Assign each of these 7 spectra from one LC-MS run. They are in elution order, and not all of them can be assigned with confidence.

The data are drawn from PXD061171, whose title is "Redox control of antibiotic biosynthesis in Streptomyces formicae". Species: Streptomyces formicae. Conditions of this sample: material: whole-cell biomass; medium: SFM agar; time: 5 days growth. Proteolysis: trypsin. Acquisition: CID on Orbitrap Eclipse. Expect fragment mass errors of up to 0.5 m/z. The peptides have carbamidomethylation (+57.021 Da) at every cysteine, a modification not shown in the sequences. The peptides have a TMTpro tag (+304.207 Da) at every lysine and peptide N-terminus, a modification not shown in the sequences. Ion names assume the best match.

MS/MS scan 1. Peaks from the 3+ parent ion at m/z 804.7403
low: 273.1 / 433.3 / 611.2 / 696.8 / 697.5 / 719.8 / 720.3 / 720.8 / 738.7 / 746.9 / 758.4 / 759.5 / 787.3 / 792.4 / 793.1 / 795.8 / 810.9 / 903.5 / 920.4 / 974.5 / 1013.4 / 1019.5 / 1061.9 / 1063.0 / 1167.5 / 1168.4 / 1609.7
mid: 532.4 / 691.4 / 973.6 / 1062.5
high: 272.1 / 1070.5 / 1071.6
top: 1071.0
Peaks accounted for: {"1071.0": "b17^2+", "272.1": "y2", "532.4": "b2", "973.6": "b6", "746.9": "b11^2+", "720.3": "y13^2+", "974.5": "b6 isotope", "920.4": "y8", "758.4": "b4", "433.3": "b1", "792.4": "y7", "1019.5": "y9"}
Possible peptides: {"QVPESQPQGHVQGQGYDPR with an M+1 precursor": 0.75, "QVPESQPQ[Deamidated]GHVQGQGYDPR": 0.15, "QVPESQ[Deamidated]PQGHVQGQGYDPR": 0.10}
Either deamidation, or the instrument picked a heavier isotope.

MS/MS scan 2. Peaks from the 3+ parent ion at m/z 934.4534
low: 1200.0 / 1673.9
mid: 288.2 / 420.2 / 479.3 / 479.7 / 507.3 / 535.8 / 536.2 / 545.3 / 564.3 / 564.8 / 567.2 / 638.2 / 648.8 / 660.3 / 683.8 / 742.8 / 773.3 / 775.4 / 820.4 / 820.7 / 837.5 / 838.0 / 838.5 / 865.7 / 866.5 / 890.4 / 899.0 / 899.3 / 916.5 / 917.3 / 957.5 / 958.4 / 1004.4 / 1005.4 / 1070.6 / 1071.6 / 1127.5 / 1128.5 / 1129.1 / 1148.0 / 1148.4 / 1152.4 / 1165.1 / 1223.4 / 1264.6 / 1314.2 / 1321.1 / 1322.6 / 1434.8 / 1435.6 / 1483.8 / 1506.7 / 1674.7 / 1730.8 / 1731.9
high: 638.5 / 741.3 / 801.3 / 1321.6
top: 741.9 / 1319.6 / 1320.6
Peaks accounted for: {"1320.6": "y13 isotope", "1319.6": "y13", "741.3": "b12^2+", "683.8": "b11^2+", "1004.4": "y10", "564.3": "b8^2+", "820.4": "b5", "479.3": "a2 or b6^2+", "535.8": "b7^2+", "1070.6": "b7", "957.5": "b6", "660.3": "y6", "545.3": "y5", "507.3": "b2", "1148.0": "y23^2+", "1005.4": "y10 isotope", "1434.8": "y14", "837.5": "y17^2+", "958.4": "b6 isotope", "899.0": "b15^2+", "1127.5": "b8", "1730.8": "y18", "1673.9": "y17"}
Possible peptides: {"SDNAQHLGPAADPAFGSAEDAAEVR with an M+1 precursor": 0.90}
Mods: only the fixed ones; Explained intensity: 44%

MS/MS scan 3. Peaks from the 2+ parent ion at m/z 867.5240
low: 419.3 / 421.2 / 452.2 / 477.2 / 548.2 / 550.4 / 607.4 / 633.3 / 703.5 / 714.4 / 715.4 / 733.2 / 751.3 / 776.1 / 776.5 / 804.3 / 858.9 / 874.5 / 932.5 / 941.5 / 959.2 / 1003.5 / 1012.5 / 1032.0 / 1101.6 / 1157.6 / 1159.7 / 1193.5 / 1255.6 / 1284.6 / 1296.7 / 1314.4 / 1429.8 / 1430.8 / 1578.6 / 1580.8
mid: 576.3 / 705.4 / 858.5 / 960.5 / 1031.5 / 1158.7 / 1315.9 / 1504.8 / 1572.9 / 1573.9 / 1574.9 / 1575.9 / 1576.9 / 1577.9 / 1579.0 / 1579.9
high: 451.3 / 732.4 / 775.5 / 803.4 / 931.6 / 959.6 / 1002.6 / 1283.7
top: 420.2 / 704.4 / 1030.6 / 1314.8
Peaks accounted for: {"704.4": "y4", "1314.8": "y12", "1030.6": "b9", "420.2": "b1", "775.5": "y5", "959.6": "b8", "1002.6": "y8", "931.6": "y7", "1283.7": "b12", "451.3": "y1", "732.4": "b5", "803.4": "b6", "1315.9": "y12 isotope", "1158.7": "y10", "1031.5": "b9 isotope", "705.4": "y4 isotope", "858.5": "prec-18^2+", "576.3": "b3", "960.5": "b8 isotope", "633.3": "b4", "1284.6": "b12 isotope", "1159.7": "y10 isotope", "1012.5": "b9-18", "548.2": "a3", "714.4": "b5-18", "1003.5": "y8 isotope", "607.4": "y3", "477.2": "b2", "421.2": "b1 isotope", "941.5": "b8-18", "550.4": "y2", "932.5": "y7 isotope", "452.2": "y1 isotope", "733.2": "b5 isotope", "804.3": "b6 isotope"}
Possible peptides: {"N[Deamidated]GVGVAGVAPGVK": 0.95}
Mods: deamidation on N1; Mass error: +0.1 ppm; Explained intensity: 85%

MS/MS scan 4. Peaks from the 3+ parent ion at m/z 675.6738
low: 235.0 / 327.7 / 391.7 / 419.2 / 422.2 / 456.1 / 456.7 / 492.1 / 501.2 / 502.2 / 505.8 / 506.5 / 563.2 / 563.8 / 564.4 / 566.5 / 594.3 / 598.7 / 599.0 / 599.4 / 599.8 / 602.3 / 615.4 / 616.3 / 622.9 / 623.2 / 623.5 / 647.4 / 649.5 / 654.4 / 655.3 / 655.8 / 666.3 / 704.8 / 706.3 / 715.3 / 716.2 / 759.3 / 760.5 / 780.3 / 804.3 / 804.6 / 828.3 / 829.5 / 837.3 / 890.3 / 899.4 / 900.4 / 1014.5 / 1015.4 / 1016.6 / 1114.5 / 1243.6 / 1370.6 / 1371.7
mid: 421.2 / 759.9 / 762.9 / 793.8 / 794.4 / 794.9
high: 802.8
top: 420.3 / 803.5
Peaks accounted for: {"420.3": "b1", "802.8": "y14^2+", "794.4": "y14-17^2+ or y14-18^2+", "421.2": "b1 isotope", "715.3": "y5", "616.3": "y4", "1014.5": "y8", "563.2": "b8^2+", "598.7": "b9^2+", "655.3": "b10^2+", "501.2": "y3", "828.3": "y6", "716.2": "y5 isotope"}
Possible peptides: {"DPHGAEVDALVDYYR with an M+1 precursor": 0.99}
Mods: only the fixed ones; Explained intensity: 42%

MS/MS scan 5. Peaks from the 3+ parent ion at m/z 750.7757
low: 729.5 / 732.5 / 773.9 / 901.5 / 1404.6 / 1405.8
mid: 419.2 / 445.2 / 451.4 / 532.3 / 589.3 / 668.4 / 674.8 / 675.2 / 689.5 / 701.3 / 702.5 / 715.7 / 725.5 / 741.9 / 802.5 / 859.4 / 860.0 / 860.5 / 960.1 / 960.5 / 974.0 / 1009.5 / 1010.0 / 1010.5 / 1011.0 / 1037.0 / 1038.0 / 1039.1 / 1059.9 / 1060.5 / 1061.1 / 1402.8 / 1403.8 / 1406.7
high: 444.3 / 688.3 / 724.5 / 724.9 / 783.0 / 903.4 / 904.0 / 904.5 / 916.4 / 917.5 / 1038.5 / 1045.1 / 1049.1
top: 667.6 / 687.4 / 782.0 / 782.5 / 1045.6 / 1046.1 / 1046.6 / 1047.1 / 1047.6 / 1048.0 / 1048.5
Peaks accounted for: {"667.6": "y10^2+", "687.4": "y7", "782.0": "b9^2+", "904.0": "b12^2+", "916.4": "b6 or y15^2+", "688.3": "y7 isotope", "444.3": "y4", "724.5": "b8^2+", "1038.5": "b15^2+", "1010.0": "b14^2+", "802.5": "y8", "445.2": "y4 isotope", "715.7": "b8-18^2+", "419.2": "b1", "859.4": "y14^2+", "532.3": "b2", "960.1": "b13^2+", "675.2": "b7^2+", "589.3": "b3", "451.4": "y9^2+", "901.5": "y9"}
Possible peptides: {"NIGLVDKVDGADLVGR with an M+1 precursor": 0.99}
Mods: only the fixed ones; Explained intensity: 34%

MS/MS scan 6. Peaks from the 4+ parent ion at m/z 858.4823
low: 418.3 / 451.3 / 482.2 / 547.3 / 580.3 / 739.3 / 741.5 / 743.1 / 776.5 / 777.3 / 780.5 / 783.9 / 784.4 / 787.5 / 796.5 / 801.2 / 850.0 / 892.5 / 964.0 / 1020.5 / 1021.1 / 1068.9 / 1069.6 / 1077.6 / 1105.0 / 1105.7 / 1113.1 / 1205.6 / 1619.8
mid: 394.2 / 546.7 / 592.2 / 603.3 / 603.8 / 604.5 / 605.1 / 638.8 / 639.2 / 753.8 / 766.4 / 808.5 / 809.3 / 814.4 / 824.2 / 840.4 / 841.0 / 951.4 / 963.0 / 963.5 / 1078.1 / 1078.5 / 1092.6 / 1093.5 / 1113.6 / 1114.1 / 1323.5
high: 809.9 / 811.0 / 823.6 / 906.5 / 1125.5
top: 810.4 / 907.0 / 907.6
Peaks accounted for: {"907.0": "y10^2+", "810.4": "b14^2+", "823.6": "y16^3+", "1078.1": "y13^2+", "1113.6": "y14^2+", "963.5": "b8", "1092.6": "b9", "1093.5": "b9 isotope", "418.3": "b1", "892.5": "b7", "451.3": "y1", "776.5": "y8^2+", "1205.6": "b10"}
Possible peptides: {"ISGGSADAEIADNIPYANIEQLKK with an M+1 precursor": 0.85, "ISGGSADAEIADN[Deamidated]IPYANIEQLKK": 0.15}
Either deamidation, or the instrument picked a heavier isotope.
Mods: only the fixed ones; Explained intensity: 37%

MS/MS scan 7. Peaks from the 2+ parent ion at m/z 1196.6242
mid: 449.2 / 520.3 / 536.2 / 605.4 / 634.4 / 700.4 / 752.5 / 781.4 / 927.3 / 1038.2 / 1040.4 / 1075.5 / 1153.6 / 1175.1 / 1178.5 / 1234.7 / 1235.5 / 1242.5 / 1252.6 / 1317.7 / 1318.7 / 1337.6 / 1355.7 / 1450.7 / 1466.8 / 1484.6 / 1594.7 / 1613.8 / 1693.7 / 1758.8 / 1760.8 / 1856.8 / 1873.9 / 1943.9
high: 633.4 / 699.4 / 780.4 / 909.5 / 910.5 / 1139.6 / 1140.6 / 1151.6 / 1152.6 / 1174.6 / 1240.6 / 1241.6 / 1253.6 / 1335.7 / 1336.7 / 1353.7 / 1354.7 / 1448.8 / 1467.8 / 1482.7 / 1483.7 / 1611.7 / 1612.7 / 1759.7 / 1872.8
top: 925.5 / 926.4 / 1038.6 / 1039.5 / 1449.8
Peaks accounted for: {"925.5": "y7", "1038.6": "y8 or b7", "1448.8": "b11-18", "1151.6": "b8", "1240.6": "y10", "1336.7": "y11-17 or b10-17", "1335.7": "b10-18 or y11-18", "909.5": "b6", "633.4": "b4", "1353.7": "y11 or b10", "910.5": "b6 isotope", "780.4": "b5", "1482.7": "y12", "1139.6": "y9", "699.4": "y5", "1611.7": "y13", "1252.6": "b9", "1466.8": "b11", "1758.8": "y14", "520.3": "b3", "536.2": "y4", "634.4": "b4 isotope", "449.2": "b2", "700.4": "y5 isotope", "1234.7": "b9-18", "605.4": "a4", "752.5": "a5", "1594.7": "y13-17"}
Possible peptides: {"GSALFEEITTLPEYYPTR with an M+1 precursor": 0.99}
Mods: only the fixed ones; Explained intensity: 45%